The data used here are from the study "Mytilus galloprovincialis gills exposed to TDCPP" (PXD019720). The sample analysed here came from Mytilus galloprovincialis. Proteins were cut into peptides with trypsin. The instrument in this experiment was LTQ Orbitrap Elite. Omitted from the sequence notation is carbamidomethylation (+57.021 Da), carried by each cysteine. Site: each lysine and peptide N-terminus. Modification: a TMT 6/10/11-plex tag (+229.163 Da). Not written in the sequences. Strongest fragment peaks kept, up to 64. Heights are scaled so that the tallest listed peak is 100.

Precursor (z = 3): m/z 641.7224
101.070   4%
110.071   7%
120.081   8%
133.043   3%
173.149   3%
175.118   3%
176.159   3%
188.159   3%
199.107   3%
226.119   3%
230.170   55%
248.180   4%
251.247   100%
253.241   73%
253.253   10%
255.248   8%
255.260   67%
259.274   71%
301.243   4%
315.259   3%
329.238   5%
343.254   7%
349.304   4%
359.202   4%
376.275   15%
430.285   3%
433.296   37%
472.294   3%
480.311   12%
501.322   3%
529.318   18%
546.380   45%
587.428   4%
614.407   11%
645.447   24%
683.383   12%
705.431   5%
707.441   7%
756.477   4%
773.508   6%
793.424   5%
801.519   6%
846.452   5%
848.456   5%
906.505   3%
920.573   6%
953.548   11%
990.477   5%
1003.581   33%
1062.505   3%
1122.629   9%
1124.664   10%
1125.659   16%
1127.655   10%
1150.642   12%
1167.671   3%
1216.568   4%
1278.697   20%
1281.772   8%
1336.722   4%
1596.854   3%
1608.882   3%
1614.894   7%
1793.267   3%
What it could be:
  KVDSDFQVLGK - 0.99
Modifications: only the fixed ones; Formula: C79[13C]12H150N17[15N]3O24; Theoretical neutral mass: 1922.1445 Da; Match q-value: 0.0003; Taxon: Mytilus galloprovincialis; Order taken from the database: V2-D3, S4-D5
Fragment assignments:
101.070   4% immonium Q
110.071   7% ?
120.081   8% immonium F
133.043   3% ?
173.149   3% ?
175.118   3% ?
176.159   3% ?
188.159   3% ?
199.107   3% ?
226.119   3% ?
230.170   55% cleaved tag
248.180   4% ?
251.247   100% ?
253.241   73% ?
253.253   10% ?
255.248   8% ?
255.260   67% ?
259.274   71% ?
301.243   4% ?
315.259   3% ?
329.238   5% ?
343.254   7% ?
349.304   4% ?
359.202   4% ?
376.275   15% y1
430.285   3% ?
433.296   37% y2
472.294   3% ?
480.311   12% ?
501.322   3% ?
529.318   18% ?
546.380   45% y3
587.428   4% b1
614.407   11% ?
645.447   24% y4
683.383   12% ?
705.431   5% ?
707.441   7% ?
756.477   4% y5-17
773.508   6% y5
793.424   5% ?
801.519   6% b3
846.452   5% ?
848.456   5% ?
906.505   3% ?
920.573   6% y6
953.548   11% ?
990.477   5% ?
1003.581   33% b5
1062.505   3% ?
1122.629   9% y8
1124.664   10% ?
1125.659   16% ?
1127.655   10% ?
1150.642   12% b6
1167.671   3% ?
1216.568   4% ?
1278.697   20% b7
1281.772   8% ?
1336.722   4% y10
1596.854   3% ?
1608.882   3% ?
1614.894   7% ?
1793.267   3% ?